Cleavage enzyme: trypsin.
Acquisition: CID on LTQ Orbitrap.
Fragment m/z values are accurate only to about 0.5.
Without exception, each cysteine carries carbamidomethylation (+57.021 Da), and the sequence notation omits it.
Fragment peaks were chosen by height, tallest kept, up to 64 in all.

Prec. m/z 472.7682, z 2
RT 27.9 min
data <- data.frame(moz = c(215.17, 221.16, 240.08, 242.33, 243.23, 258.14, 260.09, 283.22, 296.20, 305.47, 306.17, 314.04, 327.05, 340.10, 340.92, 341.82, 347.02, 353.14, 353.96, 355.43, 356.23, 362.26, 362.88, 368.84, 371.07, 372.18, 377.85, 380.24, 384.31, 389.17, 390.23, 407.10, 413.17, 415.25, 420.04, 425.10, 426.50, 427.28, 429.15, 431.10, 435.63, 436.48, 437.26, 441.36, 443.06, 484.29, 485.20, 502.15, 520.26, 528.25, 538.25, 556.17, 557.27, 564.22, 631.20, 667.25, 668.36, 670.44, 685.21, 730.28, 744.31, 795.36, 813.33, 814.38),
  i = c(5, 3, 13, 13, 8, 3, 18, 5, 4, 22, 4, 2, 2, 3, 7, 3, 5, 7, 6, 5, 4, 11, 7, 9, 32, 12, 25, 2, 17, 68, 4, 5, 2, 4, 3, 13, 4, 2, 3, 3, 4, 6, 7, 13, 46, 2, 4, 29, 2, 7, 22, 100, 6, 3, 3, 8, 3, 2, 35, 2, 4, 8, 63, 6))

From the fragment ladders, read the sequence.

Precursor m/z 472.7682 at 2+ works out to 943.522 Da neutral mass.

y-ion ladder, read starting at the C-terminus, from H2O plus a proton (19.018):
y2 260.09: +241.07 = maybe K/Q + L/I; order not shown
y3 389.17: +129.08 = E
y4 502.15: +112.98 = L/I
y5 631.20: +129.05 = E
y6 744.31: +113.11 = L/I
What remains between the final y ion and the whole peptide (MH+)? 200.22 = maybe A + E, or L/I + S, or T + V; order not shown

Starting from a proton (1.007), the b series reads from the N-terminus:
b ion 314.04: +313.03 = an unread stretch
b ion 443.06: +129.02 = E
b ion 556.17: +113.11 = L/I
b ion 685.21: +129.04 = E
b ion 813.33: +128.12 = K/Q
Difference between MH+ less water and the last b ion: 113.19 = L/I

Together the steps give [gap 200.22]LELE(K/Q)L, with each open stretch written as its mass. Any L could be I.

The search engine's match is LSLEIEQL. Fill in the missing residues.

200.22 Da is LS, whose residues add up to 200.116.
The peptide's calculated mass is 943.523 Da.

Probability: 99%
Fragment matches: {"556.17": "b5", "389.17": "y3", "813.33": "b7", "443.06": "b4", "685.21": "b6", "371.07": "y3-H2O", "502.15": "y4", "538.25": "b5-H2O", "260.09": "y2", "425.10": "b4-H2O", "795.36": "b7-H2O", "667.25": "b6-H2O", "528.25": "a5", "557.27": "b5 isotope", "390.23": "y3 isotope", "744.31": "y6", "631.20": "y5", "668.36": "b6-H2O isotope", "314.04": "b3"}